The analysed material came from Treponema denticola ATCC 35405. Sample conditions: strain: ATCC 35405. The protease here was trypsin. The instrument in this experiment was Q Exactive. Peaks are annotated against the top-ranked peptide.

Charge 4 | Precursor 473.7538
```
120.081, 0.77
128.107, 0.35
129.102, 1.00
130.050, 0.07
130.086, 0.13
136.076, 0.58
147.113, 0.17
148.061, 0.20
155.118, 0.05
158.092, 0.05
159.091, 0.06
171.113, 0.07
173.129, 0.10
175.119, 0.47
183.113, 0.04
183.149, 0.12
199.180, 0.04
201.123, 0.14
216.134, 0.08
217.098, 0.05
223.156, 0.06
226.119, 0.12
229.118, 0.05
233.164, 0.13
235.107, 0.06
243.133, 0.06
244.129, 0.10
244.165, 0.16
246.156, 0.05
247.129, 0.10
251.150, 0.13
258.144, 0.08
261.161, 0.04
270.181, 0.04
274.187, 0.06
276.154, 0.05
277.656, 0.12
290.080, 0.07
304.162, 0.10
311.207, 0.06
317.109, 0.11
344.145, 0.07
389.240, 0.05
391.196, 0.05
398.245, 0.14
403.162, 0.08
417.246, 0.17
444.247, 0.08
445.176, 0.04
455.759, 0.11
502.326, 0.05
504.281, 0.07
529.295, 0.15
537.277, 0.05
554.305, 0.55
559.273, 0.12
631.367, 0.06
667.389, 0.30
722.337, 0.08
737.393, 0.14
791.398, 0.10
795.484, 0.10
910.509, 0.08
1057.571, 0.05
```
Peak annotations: {"120.081": "F immonium", "136.076": "Y immonium", "158.092": "y1-NH3", "175.119": "y1", "201.123": "LD-CO internal", "216.134": "b2", "223.156": "IH-CO internal", "229.118": "LD internal", "233.164": "IF-CO internal", "243.133": "IE internal", "244.129": "DK internal", "251.150": "IH internal", "261.161": "IF internal", "277.656": "y4(2+)", "304.162": "y2", "311.207": "b3-H2O", "344.145": "LDD internal", "389.240": "y6-H2O(2+)", "391.196": "FDK internal", "398.245": "y6(2+)", "417.246": "y3", "444.247": "b4", "455.759": "y7(2+)", "504.281": "IFDK internal", "529.295": "y8(2+)", "537.277": "y4-NH3", "554.305": "y4", "559.273": "b5", "667.389": "y5", "722.337": "b6", "795.484": "y6", "910.509": "y7", "1057.571": "y8"}
Match: SKLDDYIFDKIHIER (very high)
Elemental formula: C86H134N22O26 | Calculated mass: 1890.9840 Da | Intensity explained: 57% | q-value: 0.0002 | Organism: Treponema denticola | Precursor neutral mass: 1890.986 Da